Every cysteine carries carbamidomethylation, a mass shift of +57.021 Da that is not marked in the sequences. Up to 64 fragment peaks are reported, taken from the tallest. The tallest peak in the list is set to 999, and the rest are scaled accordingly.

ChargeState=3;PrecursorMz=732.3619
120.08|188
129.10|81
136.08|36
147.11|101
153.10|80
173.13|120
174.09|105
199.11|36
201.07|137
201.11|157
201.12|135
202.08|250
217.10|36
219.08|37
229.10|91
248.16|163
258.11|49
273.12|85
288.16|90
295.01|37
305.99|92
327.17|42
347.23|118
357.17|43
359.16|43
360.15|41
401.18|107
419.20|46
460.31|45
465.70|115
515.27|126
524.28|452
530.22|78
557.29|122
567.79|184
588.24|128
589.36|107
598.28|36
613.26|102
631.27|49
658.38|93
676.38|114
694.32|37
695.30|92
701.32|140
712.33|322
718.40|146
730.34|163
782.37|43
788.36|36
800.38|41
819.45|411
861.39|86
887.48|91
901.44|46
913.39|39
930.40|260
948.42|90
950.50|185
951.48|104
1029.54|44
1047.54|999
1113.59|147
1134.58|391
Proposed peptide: NSAQETVMSLSPMTEEIVTK
Est. probability: 99%
Not ruled out: -
Modified residues: none
Calculated mass: 2194.0497 Da
Error: +6.4 ppm
From protein: PiggyBac transposable element-derived protein 1 (PGBD1, Q96JS3)
Residues: 245-264
Taxon: Homo sapiens
Residues the ladder does not order: N1-S2
Peak assignments: y9 (1047.54) | y9++ (524.28) | y7 (819.45) | y10 (1134.58) | b7-H2O (712.33) | b9-H2O (930.40) | b2 (202.08) | y8 (950.50) | y10++ (567.79) | b7 (730.34) | y2 (248.16) | internal-PM-CO (201.11) | y6 (718.40) | internal-PMTEEI (701.32) | internal-MS-H2O (201.07) | internal-TV (201.12) | internal-PMTEE (588.24) | y9-H2O++ (515.27) | internal-TV-CO (173.13) | y3 (347.23) | b4 (401.18) | y5 (589.36) | a2 (174.09) | b6-H2O (613.26) | y1 (147.11) | internal-PM (229.10) | internal-SLS (288.16) | b9 (948.42) | b8 (861.39) | b3 (273.12) | y1-H2O (129.10) | b5 (530.22) | internal-QE (258.11) | b6 (631.27) | internal-TVMS (419.20) | y4 (460.31) | y9-H2O (1029.54) | internal-QET (359.16) | internal-TEE (360.15) | internal-MS (219.08)

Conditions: The specimen is from Homo sapiens. Fragmentation used: HCD.